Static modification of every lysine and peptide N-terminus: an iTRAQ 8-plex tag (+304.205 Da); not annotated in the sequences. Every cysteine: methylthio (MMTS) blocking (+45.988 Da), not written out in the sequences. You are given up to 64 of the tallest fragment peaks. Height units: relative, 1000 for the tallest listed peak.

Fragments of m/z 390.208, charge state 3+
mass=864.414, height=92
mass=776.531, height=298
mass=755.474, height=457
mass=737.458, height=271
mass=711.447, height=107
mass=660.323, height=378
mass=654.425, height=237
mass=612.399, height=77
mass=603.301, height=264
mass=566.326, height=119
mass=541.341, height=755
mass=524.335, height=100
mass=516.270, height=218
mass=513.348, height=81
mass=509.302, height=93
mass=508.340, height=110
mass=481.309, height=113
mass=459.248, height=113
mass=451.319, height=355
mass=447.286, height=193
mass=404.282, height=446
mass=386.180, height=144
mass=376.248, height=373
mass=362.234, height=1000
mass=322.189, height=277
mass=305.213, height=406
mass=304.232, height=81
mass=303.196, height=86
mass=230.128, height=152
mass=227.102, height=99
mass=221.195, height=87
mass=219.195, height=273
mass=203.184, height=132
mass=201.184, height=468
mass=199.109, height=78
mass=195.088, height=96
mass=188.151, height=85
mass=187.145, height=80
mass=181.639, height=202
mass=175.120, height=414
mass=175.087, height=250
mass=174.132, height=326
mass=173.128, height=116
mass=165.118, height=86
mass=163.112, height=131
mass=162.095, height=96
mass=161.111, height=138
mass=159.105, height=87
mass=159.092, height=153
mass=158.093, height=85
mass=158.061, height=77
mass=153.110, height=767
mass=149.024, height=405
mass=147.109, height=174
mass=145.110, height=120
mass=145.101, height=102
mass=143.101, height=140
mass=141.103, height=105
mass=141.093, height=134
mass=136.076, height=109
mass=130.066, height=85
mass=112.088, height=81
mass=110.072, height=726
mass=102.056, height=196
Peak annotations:
175.120,y1
322.189,y2
459.248,y3
230.128,y3++
516.270,y4
603.301,y5
660.323,y6
362.234,b1
509.302,b2
566.326,b3
158.093,y1-NH3
481.309,a2
110.072,immonium H
112.088,immonium R-NH3
305.213,tag ion
Peptide candidates:
  GFGSGHFR: very strong
Elemental formula: C46[13C]7H77N16[15N]O13; Calculated monoisotopic mass: 1167.6092 Da; Explained intensity: 31%; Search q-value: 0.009; From protein: Fibronectin (FN1, P02751); Protein positions: 2328-2335; Organism: Homo sapiens; Neutral mass: 1167.602 Da; Stretches of unproven order: none

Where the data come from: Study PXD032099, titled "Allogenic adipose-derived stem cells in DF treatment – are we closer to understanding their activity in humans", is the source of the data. The biological source of the sample is Homo sapiens. Recorded for this sample: material: wound scraping; clinical group: neuropathic diabetic foot ulcer. The enzyme used for digestion was trypsin. The spectra were recorded on Q Exactive. Multiply charged fragments may be listed at their singly charged m/z, since the data were charge-deconvoluted.